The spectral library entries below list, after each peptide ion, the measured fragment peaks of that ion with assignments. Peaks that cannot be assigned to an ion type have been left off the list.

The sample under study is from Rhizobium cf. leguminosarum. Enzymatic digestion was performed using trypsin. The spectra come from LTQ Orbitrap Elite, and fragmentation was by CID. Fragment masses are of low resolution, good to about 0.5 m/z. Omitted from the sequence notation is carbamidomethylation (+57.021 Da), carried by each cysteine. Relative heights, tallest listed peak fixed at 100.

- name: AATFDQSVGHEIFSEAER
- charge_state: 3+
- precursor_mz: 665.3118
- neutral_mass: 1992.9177
926.37 [95] y16^2
875.82 [67] y15^2
851.28 [10] y7
802.27 [80] y14^2
744.76 [36] y13^2
739.27 [36] y6 isotope
738.20 [100] y6
618.01 [89] y16^3
606.25 [26] a6
592.17 [11] y5 isotope
591.18 [37] y5
587.67 [31] y10^2
572.12 [23] b11^2
ID confidence: high, 99%

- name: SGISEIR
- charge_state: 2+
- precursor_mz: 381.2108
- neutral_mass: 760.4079
618.21 [3] y5 isotope
617.28 [13] y5
505.12 [17] y4 isotope
504.18 [100] y4
474.04 [3] b5
456.04 [2] b5-18
418.00 [2] y3 isotope
417.16 [11] y3
372.08 [20] precursor-18^2
345.02 [5] b4
327.03 [2] b4-18
309.01 [26] y5^2
300.01 [2] y5-18^2
288.03 [7] y2
257.99 [26] b3
229.98 [3] a3
174.99 [3] y1
144.84 [4] b2
ID confidence: fairly high, 95%

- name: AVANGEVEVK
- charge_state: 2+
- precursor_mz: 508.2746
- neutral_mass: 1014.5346
869.37 [6] b9
853.22 [2] b9-17 isotope
852.37 [4] b9-17
846.38 [23] y8 isotope
845.38 [100] y8
829.39 [4] y8-17 isotope
828.37 [13] y8-17
775.25 [5] y7 isotope
774.36 [25] y7
771.21 [3] b8 isotope
770.28 [6] b8
754.37 [2] b8-17 isotope
753.27 [5] b8-17
661.28 [5] y6 isotope
660.28 [22] y6
624.19 [3] b7-17
603.33 [4] y5
542.18 [3] b6
525.16 [4] b6-17
499.61 [45] precursor-18^2
474.20 [8] y4
423.15 [17] y8^2
414.15 [9] y8-18^2
375.10 [7] y3
356.04 [7] b4
241.98 [7] b3
223.99 [4] b3-18
ID confidence: high, 99%

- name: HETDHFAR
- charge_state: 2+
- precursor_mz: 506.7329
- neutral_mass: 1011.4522
876.21 [13] y7 isotope
875.22 [51] y7
857.27 [6] y7-18
838.22 [4] b7
767.18 [3] b6
747.19 [17] y6 isotope
746.18 [57] y6
728.19 [8] y6-18
645.19 [6] y5
531.02 [7] y4 isotope
530.10 [33] y4
497.57 [100] precursor-18^2
484.05 [6] b4 isotope
483.01 [22] b4
465.08 [3] b4-18
437.97 [14] y7^2
393.01 [4] y3
266.86 [27] b2
238.87 [6] a2
174.87 [3] y1
ID confidence: fairly high, 95%

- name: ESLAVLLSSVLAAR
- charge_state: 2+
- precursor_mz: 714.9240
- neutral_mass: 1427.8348
1254.53 [18] b13
1236.55 [22] b13-18
1183.62 [32] b12
1112.53 [52] b11
1099.57 [12] y11
1028.47 [36] y10
930.31 [12] y9 isotope
929.45 [99] y9
911.36 [11] y9-18
900.35 [13] b9
882.28 [11] b9-18
816.28 [64] y8
813.35 [25] b8
795.36 [23] b8-18
726.32 [15] b7
705.70 [20] precursor-18^2
703.32 [100] y7
685.19 [13] y7-18
616.19 [75] y6
613.15 [32] b6
595.19 [26] b6-18
529.18 [31] y5
500.03 [36] b5
482.02 [24] b5-18
430.03 [47] y4
382.96 [17] b4-18
373.02 [16] a4
316.99 [35] y3
ID confidence: high, 99%